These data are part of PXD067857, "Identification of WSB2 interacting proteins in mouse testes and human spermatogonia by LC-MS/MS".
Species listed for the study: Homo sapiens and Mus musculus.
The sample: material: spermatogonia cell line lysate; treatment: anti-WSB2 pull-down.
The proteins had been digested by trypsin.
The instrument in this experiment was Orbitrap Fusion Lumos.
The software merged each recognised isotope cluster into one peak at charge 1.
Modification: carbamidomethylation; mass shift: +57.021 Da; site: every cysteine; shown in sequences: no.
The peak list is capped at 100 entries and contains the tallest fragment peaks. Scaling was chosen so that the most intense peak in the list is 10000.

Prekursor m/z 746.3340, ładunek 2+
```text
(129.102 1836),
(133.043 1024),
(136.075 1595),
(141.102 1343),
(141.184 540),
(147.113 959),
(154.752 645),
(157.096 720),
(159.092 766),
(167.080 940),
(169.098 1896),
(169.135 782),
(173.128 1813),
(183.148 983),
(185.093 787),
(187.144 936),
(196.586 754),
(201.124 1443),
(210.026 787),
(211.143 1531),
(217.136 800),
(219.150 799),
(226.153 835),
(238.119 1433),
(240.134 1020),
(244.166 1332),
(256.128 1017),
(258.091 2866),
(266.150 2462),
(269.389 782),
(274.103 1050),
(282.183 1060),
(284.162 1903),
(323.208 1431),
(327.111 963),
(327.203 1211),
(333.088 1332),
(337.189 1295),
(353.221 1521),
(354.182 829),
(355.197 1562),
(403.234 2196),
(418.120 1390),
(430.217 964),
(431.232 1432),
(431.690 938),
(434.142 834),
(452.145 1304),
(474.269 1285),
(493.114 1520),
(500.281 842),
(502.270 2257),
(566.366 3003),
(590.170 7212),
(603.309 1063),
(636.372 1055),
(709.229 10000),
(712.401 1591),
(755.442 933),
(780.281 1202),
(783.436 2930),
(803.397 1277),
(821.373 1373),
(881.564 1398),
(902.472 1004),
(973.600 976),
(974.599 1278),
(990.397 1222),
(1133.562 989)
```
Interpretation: APSVFPLAPCCGDT - 99%
PTMs: only the fixed ones
Theoretical neutral mass: 1490.6534 Da
Precursor error: +0.0 ppm
Share of listed intensity explained: 49%
Bonds covered: 7 of 13
Order not shown by the fragments: A1-P2, P6-L7, P9-C10, C11-T14
What each peak is: 709.229 y6 | 590.170 int. PCCGD | 783.436 b8 | 266.150 int. PSV-H2O | 502.270 b5 | 284.162 int. PSV | 169.098 b2 | 712.401 b7 | 355.197 b4 | 493.114 int. CCGD | 238.119 b3-H2O | 418.120 int. PCC | 141.102 a2 | 333.088 int. CGD | 452.145 y4 | 337.189 b4-H2O | 474.269 a5 | 990.397 y9 | 327.203 a4 | 282.183 int. PLA | 274.103 y3-H2O | 133.043 imm(C(cam)) | 256.128 b3 | 755.442 a8